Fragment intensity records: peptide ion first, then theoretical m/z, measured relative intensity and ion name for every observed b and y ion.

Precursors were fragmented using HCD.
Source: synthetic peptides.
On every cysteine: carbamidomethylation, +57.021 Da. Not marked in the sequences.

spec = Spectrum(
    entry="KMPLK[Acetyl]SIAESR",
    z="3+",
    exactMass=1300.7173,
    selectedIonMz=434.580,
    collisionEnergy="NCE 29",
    mz_values=[175.119, 231.619, 260.143, 262.151, 320.696, 357.195, 364.212, 391.194, 462.231, 470.280, 521.798, 575.315, 640.385, 662.347, 727.417, 832.452, 840.501, 945.536],
    intensity_values=[70, 10, 60, 330, 70, 10, 50, 220, 999, 60, 50, 230, 100, 519, 160, 30, 10, 10],
    annotation=["y1", "y4++", "b2", "y2", "b5++", "b3", "b6++", "y3", "y4", "b4", "y9++", "y5", "b5", "y6", "b6", "y7", "b7", "y8"]
)

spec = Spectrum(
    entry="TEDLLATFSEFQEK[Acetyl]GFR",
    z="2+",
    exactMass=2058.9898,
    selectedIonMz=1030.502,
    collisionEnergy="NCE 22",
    mz_values=[175.119, 231.098, 322.187, 346.124, 379.209, 459.209, 549.314, 572.293, 643.330, 678.357, 709.341, 744.377, 744.859, 801.402, 806.416, 857.944, 891.446, 915.457, 953.484, 978.478, 1082.526, 1107.520, 1169.559, 1254.589, 1316.627, 1382.647, 1417.675, 1488.712, 1511.690, 1601.796, 1681.796, 1738.817, 1885.885],
    intensity_values=[130, 10, 70, 190, 400, 320, 200, 370, 380, 250, 10, 260, 20, 70, 260, 50, 190, 60, 400, 70, 310, 60, 999, 70, 739, 60, 849, 869, 50, 200, 100, 20, 30],
    annotation=["y1", "b2", "y2", "b3", "y3", "b4", "y4", "b5", "b6", "y5", "y11++", "b7", "y12++", "y13++", "y6", "y14++", "b8", "y15++", "y7", "b9", "y8", "b10", "y9", "b11", "y10", "b12", "y11", "y12", "b13", "y13", "b14", "b15", "b16"]
)

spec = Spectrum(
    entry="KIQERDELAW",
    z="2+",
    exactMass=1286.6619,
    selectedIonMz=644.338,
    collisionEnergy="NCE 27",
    mz_values=[205.097, 242.186, 276.134, 370.245, 385.711, 389.218, 450.233, 506.775, 518.261, 542.293, 655.389, 770.416, 789.389, 899.458, 918.432, 1012.542, 1046.490, 1083.579, 1159.574],
    intensity_values=[310, 50, 230, 20, 20, 20, 70, 330, 10, 999, 20, 60, 30, 60, 50, 120, 230, 190, 140],
    annotation=["y1", "b2", "y2", "b3", "b6++", "y3", "b7++", "b8++", "y4", "b9++", "b5", "b6", "y6", "b7", "y7", "b8", "y8", "b9", "y9"]
)

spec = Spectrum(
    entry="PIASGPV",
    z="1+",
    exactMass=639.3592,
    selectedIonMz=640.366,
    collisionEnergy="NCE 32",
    mz_values=[211.144, 215.139, 272.160, 282.181, 359.193, 369.213, 426.235, 430.230, 523.287, 543.314],
    intensity_values=[709, 999, 629, 769, 250, 410, 340, 350, 50, 60],
    annotation=["b2", "y2", "y3", "b3", "y4", "b4", "b5", "y5", "b6", "y6"]
)

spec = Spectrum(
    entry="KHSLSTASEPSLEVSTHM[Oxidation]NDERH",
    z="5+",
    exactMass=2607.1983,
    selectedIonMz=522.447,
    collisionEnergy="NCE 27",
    mz_values=[156.077, 221.114, 266.161, 277.158, 312.178, 327.682, 353.193, 363.201, 375.856, 381.493, 406.717, 409.167, 414.516, 441.220, 456.565, 457.530, 466.277, 471.238, 477.696, 495.225, 519.764, 524.235, 528.220, 553.309, 556.247, 556.586, 563.280, 571.736, 619.822, 621.270, 670.290, 684.344, 685.791, 725.394, 742.333, 785.849, 812.426, 817.326, 834.376, 941.469, 954.385, 1142.464],
    intensity_values=[120, 40, 30, 10, 30, 30, 30, 80, 60, 30, 90, 20, 100, 130, 20, 40, 40, 619, 110, 100, 220, 20, 180, 40, 30, 729, 609, 819, 160, 919, 30, 210, 999, 80, 320, 140, 60, 40, 140, 180, 20, 20],
    annotation=["y1", "y3++", "b2", "b5++", "y2", "b6++", "b3", "b7++", "b11+++", "y9+++", "b8++", "y6++", "y10+++", "y3", "b13+++", "y11+++", "b4", "b9++", "y7++", "y12+++", "b10++", "y13+++", "y8++", "b5", "y4", "y14+++", "b11++", "y9++", "b12++", "y10++", "y5", "b13++", "y11++", "b7", "y12++", "y13++", "b8", "y6", "y14++", "b9", "y7", "y9"]
)

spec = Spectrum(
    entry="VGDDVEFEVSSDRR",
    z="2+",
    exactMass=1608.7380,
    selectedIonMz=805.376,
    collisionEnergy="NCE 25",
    mz_values=[175.119, 331.220, 387.151, 486.219, 498.249, 562.770, 612.304, 615.262, 669.818, 719.379, 727.331, 762.330, 848.422, 891.373, 990.441, 995.490, 1279.532, 1435.634, 1453.655],
    intensity_values=[170, 799, 110, 30, 250, 60, 999, 120, 939, 50, 160, 50, 30, 120, 110, 60, 220, 120, 120],
    annotation=["y1", "y2", "b4", "b5", "y8++", "y9++", "y10++", "b6", "y11++", "y6", "y12++", "b7", "y7", "b8", "b9", "y8", "b12", "b13", "y12"]
)